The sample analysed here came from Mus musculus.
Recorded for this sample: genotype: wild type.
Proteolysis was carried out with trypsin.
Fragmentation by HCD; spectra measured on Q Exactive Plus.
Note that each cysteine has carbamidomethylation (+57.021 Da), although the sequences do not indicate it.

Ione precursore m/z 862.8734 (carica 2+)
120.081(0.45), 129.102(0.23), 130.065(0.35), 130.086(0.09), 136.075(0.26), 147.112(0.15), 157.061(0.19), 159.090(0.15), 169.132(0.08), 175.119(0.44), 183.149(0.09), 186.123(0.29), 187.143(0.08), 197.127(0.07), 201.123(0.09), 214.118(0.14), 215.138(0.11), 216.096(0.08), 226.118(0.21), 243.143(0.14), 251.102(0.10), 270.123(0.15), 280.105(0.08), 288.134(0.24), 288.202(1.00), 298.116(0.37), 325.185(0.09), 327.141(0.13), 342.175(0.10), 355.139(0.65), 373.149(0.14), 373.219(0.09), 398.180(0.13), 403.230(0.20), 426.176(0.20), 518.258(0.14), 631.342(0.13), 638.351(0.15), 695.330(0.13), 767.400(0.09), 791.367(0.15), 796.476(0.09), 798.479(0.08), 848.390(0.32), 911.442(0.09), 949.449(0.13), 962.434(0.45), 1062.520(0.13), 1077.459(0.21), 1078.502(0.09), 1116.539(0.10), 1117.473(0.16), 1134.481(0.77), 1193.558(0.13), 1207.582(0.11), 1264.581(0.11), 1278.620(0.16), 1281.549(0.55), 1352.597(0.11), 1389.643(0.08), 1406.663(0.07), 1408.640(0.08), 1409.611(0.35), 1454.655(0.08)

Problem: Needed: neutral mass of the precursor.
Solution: 1723.732 Da, which is the difference m/z − 1.00728 multiplied by 2.

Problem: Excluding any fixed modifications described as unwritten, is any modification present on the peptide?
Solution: No, none to report.

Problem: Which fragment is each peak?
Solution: Imm-F (120.081); Imm-W (159.090); y1 (175.119); a2 (288.134); y2 (288.202); b2-H2O (298.116); b3-H2O (355.139); b3 (373.149); y3 (403.230); b4-H2O (426.176); y4 (518.258); y5 (631.342); y6 (791.367); y7 (848.390); y8 (962.434); y9 (1077.459); y10 (1134.481); y11 (1281.549); y12 (1352.597); y13 (1409.611)

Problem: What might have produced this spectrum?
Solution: {"EWGAFGDNGCLDDIR": "very likely", "EWGAFGDNGCLDDLR": "long shot"}
Mass alone cannot separate the I and L versions.

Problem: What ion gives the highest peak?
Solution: The m/z 288.202 peak is y2, meaning the last 2 residues (IR), charge 1+.

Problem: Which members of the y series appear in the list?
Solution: y1, y2, y3, y4, y5, y6, y7, y8, y9, y10, y11, y12 and y13.